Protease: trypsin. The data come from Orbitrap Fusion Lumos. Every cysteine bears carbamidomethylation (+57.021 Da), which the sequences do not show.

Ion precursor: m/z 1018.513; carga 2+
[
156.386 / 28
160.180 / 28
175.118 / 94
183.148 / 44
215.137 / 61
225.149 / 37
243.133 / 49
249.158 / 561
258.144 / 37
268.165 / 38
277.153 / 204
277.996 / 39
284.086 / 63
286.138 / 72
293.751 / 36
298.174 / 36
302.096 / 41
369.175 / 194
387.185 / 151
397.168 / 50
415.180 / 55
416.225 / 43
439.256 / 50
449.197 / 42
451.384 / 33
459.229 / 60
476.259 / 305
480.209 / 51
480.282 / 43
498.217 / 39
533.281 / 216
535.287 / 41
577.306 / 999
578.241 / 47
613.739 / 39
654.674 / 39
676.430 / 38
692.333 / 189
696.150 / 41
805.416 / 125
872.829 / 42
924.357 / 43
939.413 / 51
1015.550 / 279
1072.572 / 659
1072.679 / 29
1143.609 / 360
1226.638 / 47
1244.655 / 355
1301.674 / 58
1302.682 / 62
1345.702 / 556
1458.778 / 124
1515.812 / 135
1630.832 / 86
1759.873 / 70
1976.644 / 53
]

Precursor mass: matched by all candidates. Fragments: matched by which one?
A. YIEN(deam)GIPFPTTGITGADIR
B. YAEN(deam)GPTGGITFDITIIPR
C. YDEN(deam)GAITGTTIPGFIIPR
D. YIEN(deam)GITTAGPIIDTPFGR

D.

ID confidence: confident, 99%
Matched peaks:
175.118: y1
215.137: int IT
243.133: int IE
249.158: a2
268.165: int GPI
277.153: b2
284.086: int EN(deam)G-H2O
286.138: int N(deam)GI
302.096: int EN(deam)G
387.185: int N(deam)GIT
415.180: int IEN(deam)G
439.256: int PIID
459.229: y4-NH3
476.259: y4
577.306: y5
578.241: b5
692.333: y6
805.416: y7
1015.550: y9
1072.572: y10
1143.609: y11
1226.638: y12-H2O
1244.655: y12
1345.702: y13
1458.778: y14
1515.812: y15
1630.832: y16
1759.873: y17